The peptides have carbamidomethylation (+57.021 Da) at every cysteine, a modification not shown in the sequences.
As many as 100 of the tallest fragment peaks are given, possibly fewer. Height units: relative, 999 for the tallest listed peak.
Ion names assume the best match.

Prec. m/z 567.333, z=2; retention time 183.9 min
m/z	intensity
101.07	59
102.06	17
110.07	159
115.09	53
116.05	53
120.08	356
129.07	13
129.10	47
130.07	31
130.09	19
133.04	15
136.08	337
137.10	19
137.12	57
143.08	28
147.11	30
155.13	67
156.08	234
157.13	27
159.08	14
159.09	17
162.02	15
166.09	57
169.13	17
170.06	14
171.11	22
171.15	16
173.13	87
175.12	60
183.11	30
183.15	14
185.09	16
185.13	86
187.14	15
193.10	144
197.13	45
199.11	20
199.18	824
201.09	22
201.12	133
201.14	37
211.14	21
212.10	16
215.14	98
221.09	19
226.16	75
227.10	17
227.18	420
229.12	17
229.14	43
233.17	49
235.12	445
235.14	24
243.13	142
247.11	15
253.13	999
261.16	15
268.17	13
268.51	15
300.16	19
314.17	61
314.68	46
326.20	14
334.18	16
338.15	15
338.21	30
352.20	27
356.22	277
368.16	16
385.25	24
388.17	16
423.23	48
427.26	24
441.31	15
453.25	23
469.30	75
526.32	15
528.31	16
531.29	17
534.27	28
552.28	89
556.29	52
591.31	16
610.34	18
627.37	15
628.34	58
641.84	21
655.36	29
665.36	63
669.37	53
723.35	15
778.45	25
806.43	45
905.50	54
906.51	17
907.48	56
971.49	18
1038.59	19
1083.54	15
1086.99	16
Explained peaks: 253.13 (y2), 199.18 (a2), 235.12 (y2-18), 227.18 (b2), 356.22 (b3), 156.08 (y1), 110.07 (H immonium), 243.13 (int. IE), 215.14 (int. IE-28), 552.28 (y5), 469.30 (b4), 665.36 (y6), 314.17 (int. LEA), 907.48 (y8), 423.23 (y4), 197.13 (int. VP), 338.21 (b3-18), 534.27 (y5-18), 352.20 (y3), 778.45 (y7), 427.26 (int. LLEA), 201.09 (int. EA), 171.11 (int. AV), 300.16 (int. EAV), 102.06 (E immonium), 169.13 (int. VP-28), 441.31 (a4), 268.17 (int. AVP)
Peptide call: LIELLEAVPH (high, 99%)
Modified residues: none
Chemical formula: C53H88N12O15
Calculated monoisotopic mass: 1132.6492 Da
Backbone bonds with an ion: 8 of 9
Neutral mass: 1132.651 Da

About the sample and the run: Sample: Homo sapiens. Sample conditions: material: formalin-fixed paraffin-embedded tumor tissue; clinical group: diffuse large B-cell lymphoma; mixed: patient tumor and super-SILAC cell line standard; extract: tryptic peptides, strong anion exchange fractionation. The fragmentation method was HCD.